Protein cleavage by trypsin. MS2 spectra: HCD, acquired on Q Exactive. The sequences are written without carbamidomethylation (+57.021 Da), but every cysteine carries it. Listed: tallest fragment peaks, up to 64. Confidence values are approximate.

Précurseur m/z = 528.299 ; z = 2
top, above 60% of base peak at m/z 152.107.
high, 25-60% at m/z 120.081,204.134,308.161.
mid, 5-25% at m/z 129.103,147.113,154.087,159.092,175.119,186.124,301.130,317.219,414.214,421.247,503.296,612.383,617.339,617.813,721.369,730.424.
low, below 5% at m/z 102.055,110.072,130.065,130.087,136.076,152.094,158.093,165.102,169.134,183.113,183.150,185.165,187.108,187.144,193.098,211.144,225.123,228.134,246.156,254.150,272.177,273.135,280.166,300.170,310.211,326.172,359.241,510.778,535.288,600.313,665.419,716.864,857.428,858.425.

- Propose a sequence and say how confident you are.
  EK[+68.0262]LNWLGK 0.99

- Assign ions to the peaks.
  147.113	y1
204.134	y2
317.219	y3
503.296	y4
617.339	y5
730.424	y6
326.172	b2
129.103	y1-H2O
130.087	y1-NH3
186.124	y2-H2O
187.108	y2-NH3
600.313	y5-NH3
308.161	b2-H2O
421.247	b3-H2O
535.288	b4-H2O
721.369	b5-H2O
102.055	a1
414.214	internal-LNW
159.092	imm. W

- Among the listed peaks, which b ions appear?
  b2.

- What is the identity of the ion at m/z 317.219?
  Assignment for m/z 317.219: y3, i.e. the last 3 residues (LGK), charge 1+.

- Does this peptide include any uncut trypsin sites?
  Missed cleavages: none.